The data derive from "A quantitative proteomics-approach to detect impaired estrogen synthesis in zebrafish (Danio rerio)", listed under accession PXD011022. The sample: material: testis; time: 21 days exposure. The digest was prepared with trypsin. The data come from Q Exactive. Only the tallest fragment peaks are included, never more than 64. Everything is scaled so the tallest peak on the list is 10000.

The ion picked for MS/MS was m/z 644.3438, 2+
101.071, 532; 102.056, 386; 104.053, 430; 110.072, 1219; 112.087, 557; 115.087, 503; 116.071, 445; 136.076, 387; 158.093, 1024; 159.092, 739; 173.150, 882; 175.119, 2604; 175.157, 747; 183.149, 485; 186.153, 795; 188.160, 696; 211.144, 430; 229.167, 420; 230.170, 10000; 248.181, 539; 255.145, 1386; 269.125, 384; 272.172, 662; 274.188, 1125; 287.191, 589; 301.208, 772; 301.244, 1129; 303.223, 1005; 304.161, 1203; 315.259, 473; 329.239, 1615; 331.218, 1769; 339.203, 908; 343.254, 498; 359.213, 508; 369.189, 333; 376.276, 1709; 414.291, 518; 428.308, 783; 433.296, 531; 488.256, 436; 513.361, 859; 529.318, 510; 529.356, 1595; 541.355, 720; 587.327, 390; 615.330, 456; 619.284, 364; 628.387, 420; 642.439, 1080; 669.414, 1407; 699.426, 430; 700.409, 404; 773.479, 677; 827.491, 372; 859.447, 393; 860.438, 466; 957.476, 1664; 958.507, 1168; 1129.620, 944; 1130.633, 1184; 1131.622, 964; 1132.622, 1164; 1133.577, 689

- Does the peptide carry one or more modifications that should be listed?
  Yes, list a TMT 6/10/11-plex tag on the N-terminus.

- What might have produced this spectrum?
  (+229.16)-TPIQWEER
How sure: 0.99
Could also be: n/a

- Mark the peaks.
  y1+ at 175.119, y2+ at 304.161, y4+ at 619.284, y7+ at 957.476, b1+ at 331.218, b3+ at 541.355, b4+ at 669.414, y1-NH3+ at 158.093, a1+ at 303.223, a3+ at 513.361, internal PIQ at 339.203, imm. Q at 101.071, imm. E at 102.056, imm. R-NH3 at 112.087, imm. W at 159.092, cleaved tag at 230.170
Probably mixed in: (+229.16)-VVTIMQNPR (2+, m/z 643.87): y2+ at 272.172, b2+ at 428.308, b3+ at 529.356, b4+ at 642.439, b5+ at 773.479, y7+ at 859.447